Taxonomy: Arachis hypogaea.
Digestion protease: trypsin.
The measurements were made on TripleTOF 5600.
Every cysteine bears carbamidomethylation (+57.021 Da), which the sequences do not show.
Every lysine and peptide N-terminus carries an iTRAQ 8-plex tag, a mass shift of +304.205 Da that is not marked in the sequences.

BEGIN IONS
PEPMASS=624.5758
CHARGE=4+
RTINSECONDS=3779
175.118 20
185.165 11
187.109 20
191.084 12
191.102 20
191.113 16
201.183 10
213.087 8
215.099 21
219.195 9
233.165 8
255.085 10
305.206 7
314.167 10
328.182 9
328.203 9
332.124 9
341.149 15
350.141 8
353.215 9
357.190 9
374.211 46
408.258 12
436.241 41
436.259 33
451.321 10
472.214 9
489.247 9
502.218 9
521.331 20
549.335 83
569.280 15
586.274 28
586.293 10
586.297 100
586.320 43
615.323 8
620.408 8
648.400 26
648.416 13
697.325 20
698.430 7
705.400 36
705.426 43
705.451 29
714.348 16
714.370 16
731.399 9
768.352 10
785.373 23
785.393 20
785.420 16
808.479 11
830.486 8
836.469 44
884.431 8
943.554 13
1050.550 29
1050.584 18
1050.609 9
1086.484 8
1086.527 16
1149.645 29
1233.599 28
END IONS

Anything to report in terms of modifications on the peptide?
No, there is none to report.

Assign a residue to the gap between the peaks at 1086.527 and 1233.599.
The spacing of 147.072 matches phenylalanine (F), whose residue mass is 147.068.

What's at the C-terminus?
It is arginine (R).

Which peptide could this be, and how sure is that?
MLVGMVDVIFSDVAQPDQAR - 99%

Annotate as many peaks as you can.
b2 = 549.34 | y3 = 374.21 | b5 = 836.47 | b4 = 705.43 | b1 = 436.26 | b8 = 1149.65 | b7 = 1050.55 | y11 = 1233.60 | b3 = 648.40 | y7 = 785.39 | y1 = 175.12 | y6-NH3 = 697.33 | y10 = 1086.53 | y6 = 714.35 | y13-H2O^2 = 714.37 | a1 = 408.26 | y7-NH3 = 768.35 | y5 = 586.29 | y3-NH3 = 357.19 | y4 = 489.25 | y4-NH3 = 472.21 | int. PD = 213.09 | a3 = 620.41

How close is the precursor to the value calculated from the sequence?
The calculated value is m/z 624.5789, and the resulting error is -5.0 ppm.